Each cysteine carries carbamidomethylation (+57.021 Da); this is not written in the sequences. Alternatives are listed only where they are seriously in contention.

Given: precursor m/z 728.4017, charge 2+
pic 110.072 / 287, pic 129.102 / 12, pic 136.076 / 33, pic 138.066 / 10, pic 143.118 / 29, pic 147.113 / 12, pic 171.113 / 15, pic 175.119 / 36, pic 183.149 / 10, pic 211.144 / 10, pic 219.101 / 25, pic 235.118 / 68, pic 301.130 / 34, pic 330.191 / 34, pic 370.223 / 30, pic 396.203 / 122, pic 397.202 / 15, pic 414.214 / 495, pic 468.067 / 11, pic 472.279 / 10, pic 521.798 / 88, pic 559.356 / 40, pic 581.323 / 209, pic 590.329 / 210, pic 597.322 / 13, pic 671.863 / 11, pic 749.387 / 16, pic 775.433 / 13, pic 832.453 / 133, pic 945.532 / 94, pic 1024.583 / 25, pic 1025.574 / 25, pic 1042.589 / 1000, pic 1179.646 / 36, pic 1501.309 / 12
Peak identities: Imm-H (110.072), Imm-Y (136.076), LG-CO internal (143.118), LG internal (171.113), y1 (175.119), PL-CO internal (183.149), PL internal (211.144), HP internal (235.118), YH internal (301.130), b3-H2O (396.203), b3 (414.214), y10++ (521.798), y5 (559.356), y11-H2O++ (581.323), y11++ (590.329), PLGSEL internal (597.322), y12++ (671.863), y7 (775.433), y8 (832.453), y9 (945.532), y10-H2O (1024.583), y10 (1042.589), y11 (1179.646)
Peptide call: LYHPLGSELASIR
How sure: almost certain
Alternative assignments: none
Modified residues: none; Formula: C66H106N18O19; Precursor error: +0.5 ppm; Taxon: Homo sapiens; Observed mass: 1454.789 Da

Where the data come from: Sample origin: Homo sapiens. Peptides were fragmented with HCD.